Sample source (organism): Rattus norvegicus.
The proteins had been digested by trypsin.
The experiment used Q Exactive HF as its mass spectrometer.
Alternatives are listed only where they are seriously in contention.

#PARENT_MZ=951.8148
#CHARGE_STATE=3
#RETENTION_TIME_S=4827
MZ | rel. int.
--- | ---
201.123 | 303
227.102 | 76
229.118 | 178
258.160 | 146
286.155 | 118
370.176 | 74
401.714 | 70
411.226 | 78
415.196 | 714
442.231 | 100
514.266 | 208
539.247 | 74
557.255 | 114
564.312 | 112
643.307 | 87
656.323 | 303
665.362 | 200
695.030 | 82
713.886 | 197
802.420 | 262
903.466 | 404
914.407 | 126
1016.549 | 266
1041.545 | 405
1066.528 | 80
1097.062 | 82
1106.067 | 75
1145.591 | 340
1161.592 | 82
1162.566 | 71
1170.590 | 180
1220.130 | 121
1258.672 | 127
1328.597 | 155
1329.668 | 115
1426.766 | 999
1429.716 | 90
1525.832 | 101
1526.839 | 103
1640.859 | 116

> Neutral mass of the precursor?
2852.423 Da, obtained as 3 × (m/z − 1.00728).

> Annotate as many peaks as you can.
- y4+, 564.312
- y5+ +T, 665.362
- y6+ +H, 802.420
- y6++, 401.714
- y7+ +T, 903.466
- y8+ +I, 1016.549
- y9+ +E, 1145.591
- y10+ +I, 1258.672
- y12+ +PA, 1426.766
- y12++, 713.886
- y13+ +V, 1525.832
- y14+ +D, 1640.859
- y18++, 1041.545
- y19++ +E, 1106.067
- y20++ +E, 1170.590
- y21++ +V, 1220.130
- b2+ +DI, 229.118
- b3+ +W, 415.196
- b4+ +V, 514.266
- b5+ +E, 643.307
- b11+, 1328.597
- y19-H2O++, 1097.062
- y20-H2O++, 1161.592
- a2+, 201.123
- internal EP, 227.102
- internal WV-CO, 258.160
- internal WV, 286.155
- internal PAIE, 411.226
- internal PESK, 442.231
- internal PESKD, 557.255
- internal PESKDV, 656.323
- y13+ 13C, 1526.839

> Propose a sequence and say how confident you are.
DIWVEEPESKDVPAIEITHTFLER
Certainty: very strong, 99%
Also possible: none